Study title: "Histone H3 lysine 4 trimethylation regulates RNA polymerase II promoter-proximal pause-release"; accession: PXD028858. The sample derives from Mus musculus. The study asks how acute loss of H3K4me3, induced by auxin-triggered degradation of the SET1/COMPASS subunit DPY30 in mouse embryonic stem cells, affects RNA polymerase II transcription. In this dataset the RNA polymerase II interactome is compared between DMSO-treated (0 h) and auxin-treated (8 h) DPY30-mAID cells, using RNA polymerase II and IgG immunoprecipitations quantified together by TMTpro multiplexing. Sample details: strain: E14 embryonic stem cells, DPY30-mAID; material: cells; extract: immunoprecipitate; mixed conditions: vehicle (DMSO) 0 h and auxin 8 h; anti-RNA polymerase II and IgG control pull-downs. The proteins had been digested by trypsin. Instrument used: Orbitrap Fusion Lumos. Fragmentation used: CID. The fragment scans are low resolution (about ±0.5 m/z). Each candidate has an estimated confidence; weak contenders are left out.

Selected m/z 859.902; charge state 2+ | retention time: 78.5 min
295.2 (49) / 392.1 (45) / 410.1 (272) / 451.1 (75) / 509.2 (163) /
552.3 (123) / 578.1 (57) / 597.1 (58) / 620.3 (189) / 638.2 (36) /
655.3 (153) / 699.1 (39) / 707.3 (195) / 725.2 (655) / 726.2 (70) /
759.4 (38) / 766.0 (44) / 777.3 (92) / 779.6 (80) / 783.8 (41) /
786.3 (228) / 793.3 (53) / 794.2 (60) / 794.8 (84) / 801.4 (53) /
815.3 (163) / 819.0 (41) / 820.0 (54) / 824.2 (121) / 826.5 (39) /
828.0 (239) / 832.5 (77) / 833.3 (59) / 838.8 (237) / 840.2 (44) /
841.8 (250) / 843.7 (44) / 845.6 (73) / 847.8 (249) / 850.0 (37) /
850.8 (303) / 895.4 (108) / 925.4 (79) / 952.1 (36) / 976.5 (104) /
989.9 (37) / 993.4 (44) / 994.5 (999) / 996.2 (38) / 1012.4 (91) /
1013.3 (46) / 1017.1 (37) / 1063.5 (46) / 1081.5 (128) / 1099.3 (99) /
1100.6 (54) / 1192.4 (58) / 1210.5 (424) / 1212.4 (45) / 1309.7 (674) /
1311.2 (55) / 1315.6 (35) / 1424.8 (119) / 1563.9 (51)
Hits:
1) [+304.2071]-SDISSTVSEVDM[+15.9949]E (confidence 0.99)
Modifications: a TMTpro tag on the N-terminus and oxidation on M12; Matched intensity: 61%; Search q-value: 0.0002; Protein match: Pre-rRNA-processing protein TSR1 homolog (Tsr1, Q5SWD9); Residues: 791-803; Taxon: Mus musculus; Measured neutral mass: 1717.789 Da
Fragment assignments:
295.2 (49) = y2 / 392.1 (45) = unknown / 410.1 (272) = y3 / 451.1 (75) = unknown / 509.2 (163) = y4 /
552.3 (123) = unknown / 578.1 (57) = unknown / 597.1 (58) = unknown / 620.3 (189) = b3 / 638.2 (36) = y5 /
655.3 (153) = unknown / 699.1 (39) = unknown / 707.3 (195) = b4 / 725.2 (655) = y6 / 726.2 (70) = y6 iso1 /
759.4 (38) = unknown / 766.0 (44) = unknown / 777.3 (92) = b5-NH3 / 779.6 (80) = unknown / 783.8 (41) = unknown /
786.3 (228) = unknown / 793.3 (53) = unknown / 794.2 (60) = unknown / 794.8 (84) = unknown / 801.4 (53) = unknown /
815.3 (163) = unknown / 819.0 (41) = unknown / 820.0 (54) = unknown / 824.2 (121) = y7 / 826.5 (39) = unknown /
828.0 (239) = unknown / 832.5 (77) = unknown / 833.3 (59) = unknown / 838.8 (237) = unknown / 840.2 (44) = unknown /
841.8 (250) = unknown / 843.7 (44) = unknown / 845.6 (73) = unknown / 847.8 (249) = unknown / 850.0 (37) = unknown /
850.8 (303) = precursor-H2O++ / 895.4 (108) = b6 / 925.4 (79) = y8 / 952.1 (36) = unknown / 976.5 (104) = b7-H2O /
989.9 (37) = unknown / 993.4 (44) = unknown / 994.5 (999) = b7 / 996.2 (38) = unknown / 1012.4 (91) = y9 /
1013.3 (46) = y9 iso1 / 1017.1 (37) = unknown / 1063.5 (46) = b8-H2O / 1081.5 (128) = b8 / 1099.3 (99) = y10 /
1100.6 (54) = unknown / 1192.4 (58) = unknown / 1210.5 (424) = b9 / 1212.4 (45) = y11 / 1309.7 (674) = b10 /
1311.2 (55) = unknown / 1315.6 (35) = unknown / 1424.8 (119) = b11 / 1563.9 (51) = unknown